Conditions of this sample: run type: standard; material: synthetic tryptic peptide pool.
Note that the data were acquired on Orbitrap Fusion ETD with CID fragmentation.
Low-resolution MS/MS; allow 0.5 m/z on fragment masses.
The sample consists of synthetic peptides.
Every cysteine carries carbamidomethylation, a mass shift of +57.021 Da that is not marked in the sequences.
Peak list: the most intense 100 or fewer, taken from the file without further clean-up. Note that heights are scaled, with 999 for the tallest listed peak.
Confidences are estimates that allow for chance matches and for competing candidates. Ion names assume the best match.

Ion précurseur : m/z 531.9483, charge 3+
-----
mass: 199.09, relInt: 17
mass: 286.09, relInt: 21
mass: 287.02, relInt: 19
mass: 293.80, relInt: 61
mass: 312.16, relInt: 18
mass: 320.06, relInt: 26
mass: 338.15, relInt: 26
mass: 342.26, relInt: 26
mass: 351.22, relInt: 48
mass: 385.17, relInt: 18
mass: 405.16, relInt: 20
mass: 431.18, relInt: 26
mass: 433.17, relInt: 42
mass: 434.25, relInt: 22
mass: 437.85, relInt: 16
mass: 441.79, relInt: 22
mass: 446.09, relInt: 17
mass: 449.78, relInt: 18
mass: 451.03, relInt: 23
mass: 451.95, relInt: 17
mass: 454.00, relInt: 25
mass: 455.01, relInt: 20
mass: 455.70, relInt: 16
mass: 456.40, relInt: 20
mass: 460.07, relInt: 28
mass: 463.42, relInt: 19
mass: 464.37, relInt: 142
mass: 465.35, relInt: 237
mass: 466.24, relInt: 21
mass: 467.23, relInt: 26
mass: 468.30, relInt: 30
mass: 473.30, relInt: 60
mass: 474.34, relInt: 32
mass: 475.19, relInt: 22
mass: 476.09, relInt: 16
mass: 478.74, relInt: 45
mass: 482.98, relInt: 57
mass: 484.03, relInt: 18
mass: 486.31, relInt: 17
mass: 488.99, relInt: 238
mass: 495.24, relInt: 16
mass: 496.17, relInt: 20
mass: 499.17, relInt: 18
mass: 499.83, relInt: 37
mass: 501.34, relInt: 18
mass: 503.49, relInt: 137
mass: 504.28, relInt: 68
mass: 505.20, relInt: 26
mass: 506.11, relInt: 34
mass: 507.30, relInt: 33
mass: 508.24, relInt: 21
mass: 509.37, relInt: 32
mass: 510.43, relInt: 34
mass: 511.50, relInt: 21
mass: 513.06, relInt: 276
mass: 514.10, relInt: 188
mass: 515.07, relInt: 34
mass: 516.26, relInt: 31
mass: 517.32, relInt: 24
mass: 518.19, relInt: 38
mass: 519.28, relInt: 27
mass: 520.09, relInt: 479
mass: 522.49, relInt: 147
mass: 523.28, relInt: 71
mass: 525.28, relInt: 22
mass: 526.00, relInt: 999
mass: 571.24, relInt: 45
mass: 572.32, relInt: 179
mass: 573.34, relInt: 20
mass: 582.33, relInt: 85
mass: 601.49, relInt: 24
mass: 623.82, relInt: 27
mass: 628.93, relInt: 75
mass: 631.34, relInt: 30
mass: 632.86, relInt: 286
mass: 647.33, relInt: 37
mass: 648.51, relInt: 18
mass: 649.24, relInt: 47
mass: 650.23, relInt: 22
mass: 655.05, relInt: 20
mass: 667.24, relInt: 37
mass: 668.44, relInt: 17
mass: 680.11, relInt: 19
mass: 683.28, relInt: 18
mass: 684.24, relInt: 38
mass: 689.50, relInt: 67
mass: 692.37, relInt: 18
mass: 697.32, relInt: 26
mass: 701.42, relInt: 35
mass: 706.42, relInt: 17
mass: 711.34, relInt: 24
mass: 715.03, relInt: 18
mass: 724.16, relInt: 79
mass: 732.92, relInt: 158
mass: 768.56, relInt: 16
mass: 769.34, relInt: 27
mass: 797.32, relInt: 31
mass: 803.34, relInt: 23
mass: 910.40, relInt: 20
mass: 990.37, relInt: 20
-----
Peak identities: b(3) 338.15; y(8)++ 464.37; y(12)+++ 465.35; y(4) 473.30; y(13)+++ 488.99; y(9)-H2O++ or b(5)-H2O 520.09; parent-H2O+++ 526.00; y(10)++ 572.32; b(6) 667.24; b(6) M+1 668.44; y(13)++ 732.92
Match: EAHISEPEDLGKIR, probability 99%
Theoretical neutral mass: 1592.8158 Da; Precursor error: +4.5 ppm; Explained intensity: 42%; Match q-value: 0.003; Measured neutral mass: 1592.823 Da; Specificity: one end was not made by the enzyme